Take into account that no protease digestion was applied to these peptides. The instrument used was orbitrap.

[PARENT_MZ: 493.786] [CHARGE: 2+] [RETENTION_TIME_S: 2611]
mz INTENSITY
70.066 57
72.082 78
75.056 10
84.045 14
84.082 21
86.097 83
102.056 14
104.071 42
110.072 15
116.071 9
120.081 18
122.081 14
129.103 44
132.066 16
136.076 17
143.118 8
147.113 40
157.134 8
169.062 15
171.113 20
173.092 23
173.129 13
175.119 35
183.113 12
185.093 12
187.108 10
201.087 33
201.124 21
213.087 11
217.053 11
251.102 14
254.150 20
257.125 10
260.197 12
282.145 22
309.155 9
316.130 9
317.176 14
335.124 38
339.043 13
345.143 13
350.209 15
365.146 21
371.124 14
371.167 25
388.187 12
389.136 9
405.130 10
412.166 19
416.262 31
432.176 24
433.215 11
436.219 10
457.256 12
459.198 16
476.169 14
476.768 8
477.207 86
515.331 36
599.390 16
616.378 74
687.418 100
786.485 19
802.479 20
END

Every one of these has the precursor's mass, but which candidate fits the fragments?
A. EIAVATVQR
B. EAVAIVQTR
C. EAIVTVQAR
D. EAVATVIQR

D; EAVATVIQR. b and y ion matches: 1 for A, 5 for B, 3 for C and 7 for D.

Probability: 99%
Annotation: [(72.082, "imm(V)"), (84.045, "imm(E-H2O)"), (86.097, "imm(L/I)"), (102.056, "a1"), (173.092, "a2"), (175.119, "y1"), (201.087, "b2"), (282.145, "b3-H2O"), (416.262, "y3"), (515.331, "y4"), (616.378, "y5"), (687.418, "y6"), (786.485, "y7")]